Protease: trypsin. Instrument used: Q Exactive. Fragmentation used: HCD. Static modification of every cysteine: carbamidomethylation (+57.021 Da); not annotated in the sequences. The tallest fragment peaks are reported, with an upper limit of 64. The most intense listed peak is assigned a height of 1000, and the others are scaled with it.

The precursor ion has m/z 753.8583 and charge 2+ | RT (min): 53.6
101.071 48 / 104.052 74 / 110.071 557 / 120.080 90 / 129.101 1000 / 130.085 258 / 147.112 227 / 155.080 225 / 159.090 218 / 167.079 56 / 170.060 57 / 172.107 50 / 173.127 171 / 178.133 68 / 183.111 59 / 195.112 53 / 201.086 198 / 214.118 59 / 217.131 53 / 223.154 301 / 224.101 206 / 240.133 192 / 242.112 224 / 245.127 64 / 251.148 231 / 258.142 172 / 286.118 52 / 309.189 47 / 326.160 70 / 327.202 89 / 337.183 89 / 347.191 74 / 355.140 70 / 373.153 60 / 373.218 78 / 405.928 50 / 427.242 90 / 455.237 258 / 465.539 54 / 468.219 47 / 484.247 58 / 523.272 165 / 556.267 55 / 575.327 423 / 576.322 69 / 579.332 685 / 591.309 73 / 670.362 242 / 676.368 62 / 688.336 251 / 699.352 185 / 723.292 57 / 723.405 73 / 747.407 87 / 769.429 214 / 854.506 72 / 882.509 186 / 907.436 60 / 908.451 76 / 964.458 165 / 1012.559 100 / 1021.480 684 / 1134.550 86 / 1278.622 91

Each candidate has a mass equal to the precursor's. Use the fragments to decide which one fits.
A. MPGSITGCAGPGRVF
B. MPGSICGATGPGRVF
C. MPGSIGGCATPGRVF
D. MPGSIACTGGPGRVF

MPGSIGGCATPGRVF (C). A count of matched b and y ions gives 7 for A, 7 for B, 11 for C and 7 for D.

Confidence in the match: high, 99%
Interpreted peaks:
y5	575.327
y6	676.368
y7	747.407
y8	907.436
y9	964.458
y10	1021.480
y11	1134.550
y13	1278.622
y14++	688.336
b3	286.118
b4	373.153
b4-H2O	355.140
b5-H2O	468.219
int PGS-H2O	224.101
int GSI-H2O	240.133
int PGS	242.112
int GSI	258.142
M immonium	104.052
F immonium	120.080